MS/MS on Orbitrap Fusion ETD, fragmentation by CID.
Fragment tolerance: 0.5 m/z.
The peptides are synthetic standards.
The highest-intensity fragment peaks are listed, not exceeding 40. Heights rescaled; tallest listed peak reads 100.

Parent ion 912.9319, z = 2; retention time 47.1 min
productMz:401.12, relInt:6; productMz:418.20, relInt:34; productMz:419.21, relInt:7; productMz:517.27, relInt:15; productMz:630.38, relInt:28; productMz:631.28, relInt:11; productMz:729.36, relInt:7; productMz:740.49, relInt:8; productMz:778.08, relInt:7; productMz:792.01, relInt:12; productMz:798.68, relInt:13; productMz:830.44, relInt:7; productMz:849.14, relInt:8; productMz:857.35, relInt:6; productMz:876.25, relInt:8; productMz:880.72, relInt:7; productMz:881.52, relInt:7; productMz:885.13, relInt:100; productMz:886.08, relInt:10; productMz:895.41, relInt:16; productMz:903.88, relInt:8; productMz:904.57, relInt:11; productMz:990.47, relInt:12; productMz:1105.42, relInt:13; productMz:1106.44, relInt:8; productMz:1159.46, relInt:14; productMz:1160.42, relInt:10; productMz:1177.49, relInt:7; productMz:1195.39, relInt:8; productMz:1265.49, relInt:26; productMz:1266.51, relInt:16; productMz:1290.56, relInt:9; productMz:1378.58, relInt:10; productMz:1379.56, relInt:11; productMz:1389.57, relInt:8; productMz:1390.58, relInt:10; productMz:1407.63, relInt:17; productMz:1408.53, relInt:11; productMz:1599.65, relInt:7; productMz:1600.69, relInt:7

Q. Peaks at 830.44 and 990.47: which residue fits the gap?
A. A gap of 160.03 fits cysteine (C) with carbamidomethylation, residue mass 160.03.

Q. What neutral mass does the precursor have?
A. (m/z − 1.00728) × 2 = 1823.849 Da.

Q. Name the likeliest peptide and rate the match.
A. ELGFLC(cam)DC(cam)TVLVGDAR, probability 99%

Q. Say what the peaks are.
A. 418.20 is y4, 517.27 is y5, 630.38 is y6, 729.36 is y7, 830.44 is y8, 990.47 is y9, 1105.42 is y10, 1265.49 is y11, 1378.58 is y12, 792.01 is y14(2+), 1195.39 is b10, 1407.63 is b12, 401.12 is y4-17, 1177.49 is b10-18, 1290.56 is b11-18, 1389.57 is b12-18, 903.88 is precursor-18(2+), 631.28 is y6 M+1, 1106.44 is y10 M+1, 1266.51 is y11 M+1, 1408.53 is b12 M+1

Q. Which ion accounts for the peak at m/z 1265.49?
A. It is y11 at m/z 1265.49: the last 11 residues (CDCTVLVGDAR), charge 1+.

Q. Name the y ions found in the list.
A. y4, y5, y6, y7, y8, y9, y10, y11, y12 and y14.

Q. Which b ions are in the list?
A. b10 and b12.